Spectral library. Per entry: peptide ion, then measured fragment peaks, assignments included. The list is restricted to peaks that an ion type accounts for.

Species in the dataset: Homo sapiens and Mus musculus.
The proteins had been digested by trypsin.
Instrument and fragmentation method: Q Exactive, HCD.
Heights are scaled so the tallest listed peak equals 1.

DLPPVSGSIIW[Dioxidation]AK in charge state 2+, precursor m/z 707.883
129.102 , 0.146 y1-H2O+
130.086 , 0.052 y1-NH3+
147.113 , 0.099 y1+
169.134 , 0.079 PV-CO internal
195.112 , 0.030 PP internal
197.128 , 0.072 PV internal
200.139 , 0.034 y2-H2O+
201.123 , 0.136 a2+
218.151 , 0.043 y2+
229.118 , 0.052 b2+
294.181 , 0.064 PPV internal
436.217 , 0.049 y3+
545.301 , 0.147 y10++
549.303 , 0.034 y4+
584.825 , 0.029 y11-H2O++
593.827 , 1.000 y11++
806.447 , 0.037 y7+
893.472 , 0.123 y8+
992.540 , 0.053 y9+
1089.593 , 0.165 y10+
1186.648 , 0.047 y11+
Estimated probability: 90%